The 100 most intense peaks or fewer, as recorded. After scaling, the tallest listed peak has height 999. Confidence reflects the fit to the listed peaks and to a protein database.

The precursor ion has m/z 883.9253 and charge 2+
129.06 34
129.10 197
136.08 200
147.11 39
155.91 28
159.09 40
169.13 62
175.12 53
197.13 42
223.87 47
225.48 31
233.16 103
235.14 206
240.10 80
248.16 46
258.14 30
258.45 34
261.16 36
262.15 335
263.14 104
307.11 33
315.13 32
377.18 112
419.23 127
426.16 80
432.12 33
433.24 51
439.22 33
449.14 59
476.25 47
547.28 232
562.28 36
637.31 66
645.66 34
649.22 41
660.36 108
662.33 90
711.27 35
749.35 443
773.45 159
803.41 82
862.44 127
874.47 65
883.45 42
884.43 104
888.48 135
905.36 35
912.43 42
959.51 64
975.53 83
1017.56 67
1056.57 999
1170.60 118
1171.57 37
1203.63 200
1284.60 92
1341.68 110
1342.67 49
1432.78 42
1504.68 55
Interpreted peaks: 175.12 (y(1) +R), 262.15 (y(2) +S), 377.18 (y(3) +D), 476.25 (y(4) +V), 547.28 (y(5) +A), 660.36 (y(6) +L), 773.45 (y(7) +L), 888.48 (y(8) +D), 959.51 (y(9) +A), 1056.57 (y(10) +P), 1170.60 (y(11) +N), 1341.68 (y(13) +GN), 1504.68 (y(14) +M[+31.9898]), 263.14 (b(2) +YV), 426.16 (b(3) +M[+31.9898]), 711.27 (b(6) +GNN), 662.33 (y(13)-H2O++), 235.14 (a(2)), 449.14 (int(M[+31.9898]GNN)), 136.08 (immonium Y)
Proposed peptides:
1. YVM[+31.9898]GNNPADLLAVDSR, 0.90
Modifications: dioxidation on M3 | Chemical formula: C74H119N21O27S | Precursor mass error: +3.1 ppm | Bond coverage: 13 of 15 | Protein: Desmoglein-1 (DSG1, Q02413) | Species: Homo sapiens | Measured neutral mass: 1765.836 Da

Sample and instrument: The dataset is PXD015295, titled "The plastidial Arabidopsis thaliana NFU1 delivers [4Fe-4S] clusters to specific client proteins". The biological source of the sample is Arabidopsis thaliana. Sample conditions: material: seedlings; time: 14 days; extract: anti-GFP co-immunoprecipitate. Protease used: trypsin. MS used: Q Exactive. Peaks come from MaxQuant's processed lists, in which most multiply charged fragments are given as 1+.